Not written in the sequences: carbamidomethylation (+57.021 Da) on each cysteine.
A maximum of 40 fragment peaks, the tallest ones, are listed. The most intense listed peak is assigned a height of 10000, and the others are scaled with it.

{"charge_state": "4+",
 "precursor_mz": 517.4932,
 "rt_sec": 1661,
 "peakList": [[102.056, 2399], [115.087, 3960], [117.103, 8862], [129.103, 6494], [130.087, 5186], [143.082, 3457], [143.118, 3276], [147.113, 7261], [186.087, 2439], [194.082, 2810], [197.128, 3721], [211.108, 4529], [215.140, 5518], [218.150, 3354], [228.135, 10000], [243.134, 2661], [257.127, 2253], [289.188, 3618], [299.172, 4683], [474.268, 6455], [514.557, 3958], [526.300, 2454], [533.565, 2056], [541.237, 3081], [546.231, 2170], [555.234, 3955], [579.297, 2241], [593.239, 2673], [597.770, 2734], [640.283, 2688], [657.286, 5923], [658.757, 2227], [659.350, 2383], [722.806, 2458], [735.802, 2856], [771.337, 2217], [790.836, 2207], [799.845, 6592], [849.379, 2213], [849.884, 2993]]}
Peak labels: imm. E (102.056) | internal AA-28 (115.087) | y1-18 (129.103) | y1-17 (130.087) | internal AA (143.082) | y1 (147.113) | internal GQ (186.087) | b2-17 (211.108) | y2 (218.150) | b2 (228.135) | internal GQA (257.127) | y3 (289.188) | b3 (299.172) | y5 (474.268) | b6 (526.300) | y13^2 (657.286) | y7 (659.350) | y14^2 (722.806) | y15^2 (771.337) | y16-18^2 (790.836) | y16^2 (799.845) | y17^2 (849.379) | y17^2 13C (849.884)
Sequence: VQAAVGPMTESLGEGQGQAAK plus a calcium ion in place of two protons (+37.947 Da), site not determined 90%
From protein: Apolipoprotein A-II (apoa2, A0A1S3N7Q2)
Measured neutral mass: 2065.944 Da

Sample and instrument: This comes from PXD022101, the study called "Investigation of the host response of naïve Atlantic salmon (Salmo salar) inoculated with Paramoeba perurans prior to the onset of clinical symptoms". Organism of origin: Salmo salar. Conditions of this sample: material: blood serum. Proteolysis: trypsin. Which instrument and fragmentation? Q Exactive and HCD.